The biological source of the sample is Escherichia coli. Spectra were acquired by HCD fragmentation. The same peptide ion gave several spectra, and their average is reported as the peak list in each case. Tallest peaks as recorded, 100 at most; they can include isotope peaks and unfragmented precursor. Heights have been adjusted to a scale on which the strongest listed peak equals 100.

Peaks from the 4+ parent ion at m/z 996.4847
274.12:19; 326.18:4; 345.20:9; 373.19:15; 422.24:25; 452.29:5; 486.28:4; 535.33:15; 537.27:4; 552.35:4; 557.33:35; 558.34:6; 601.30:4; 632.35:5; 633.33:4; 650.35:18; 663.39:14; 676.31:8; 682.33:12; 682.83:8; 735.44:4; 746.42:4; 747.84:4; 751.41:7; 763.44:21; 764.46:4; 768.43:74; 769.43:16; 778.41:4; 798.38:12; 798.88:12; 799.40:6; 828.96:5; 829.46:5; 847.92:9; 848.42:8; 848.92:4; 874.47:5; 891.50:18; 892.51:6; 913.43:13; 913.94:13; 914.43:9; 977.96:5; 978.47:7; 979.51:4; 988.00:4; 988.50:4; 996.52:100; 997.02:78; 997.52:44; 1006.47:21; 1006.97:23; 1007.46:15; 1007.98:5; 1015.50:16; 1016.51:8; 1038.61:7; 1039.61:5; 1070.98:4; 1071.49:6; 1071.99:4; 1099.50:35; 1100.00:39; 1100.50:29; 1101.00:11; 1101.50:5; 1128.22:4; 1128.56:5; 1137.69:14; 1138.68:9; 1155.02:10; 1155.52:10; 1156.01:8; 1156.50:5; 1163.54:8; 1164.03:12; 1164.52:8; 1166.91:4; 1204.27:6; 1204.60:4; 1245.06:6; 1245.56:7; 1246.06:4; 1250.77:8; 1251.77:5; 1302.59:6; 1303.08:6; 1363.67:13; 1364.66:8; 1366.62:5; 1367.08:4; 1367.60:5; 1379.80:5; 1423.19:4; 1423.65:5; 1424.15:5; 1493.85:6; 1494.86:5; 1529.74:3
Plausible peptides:
#1 AMAVIDPVKLVIEN(+0.98)YQGEGEMVTMPNHPNKPEMGSR: 0.98
Modified residues: deamidation on N14
Formula: C171H276N46O55S4
Calculated monoisotopic mass: 3981.9097 Da
Protein: Glutamine--tRNA ligase (glnS, P00962)
Position in protein: 343-378
Organism: Escherichia coli
Order not shown by the fragments: A1-A3, P7-K9, P25-H27, P28-K30, P31-R36
Peak labels:
y20++ M+1	1100.00
y20++	1099.50
y20++ M+2	1100.50
y18++ M+1	1006.97
y18++	1006.47
b3	274.12
y9	1015.50
y18++ M+2	1007.46
b4	373.19
b11	1137.69
y16++	913.43
y12	1363.67
y16++ M+1	913.94
y12++	682.33
y14++	798.38
y14++ M+1	798.88
y21++ M+1	1164.03
y20++ M+3	1101.00
y21-NH3++ M+1	1155.52
y21-NH3++	1155.02
y16++ M+2	914.43
b11 M+1	1138.68
y15++	847.92
a4	345.20
y21++	1163.54
y12++ M+1	682.83
y9 M+1	1016.51
y21++ M+2	1164.52
b12	1250.77
y21-NH3++ M+2	1156.01
y12 M+1	1364.66
y15++ M+1	848.42
y6	676.31
b10	1038.61
y22++ M+1	1245.56
y17++ M+1	978.47
y23++	1302.59
y23++ M+1	1303.08
y19++ M+1	1071.49
y32+++	1204.27
y22++	1245.06
b13	1379.80
y25++ M+1	1424.15
b12 M+1	1251.77
y17++	977.96
b10 M+1	1039.61
y25++	1423.65
y18++ M+3	1007.98
y24++ M+1	1367.60
y21-NH3++ M+3	1156.50
y24++	1367.08
y19++	1070.98
y13++	747.84
y32+++ M+1	1204.60
b6	601.30
y19++ M+2	1071.99
b5	486.28
y22++ M+2	1246.06
y15++ M+2	848.92
y27++	1529.74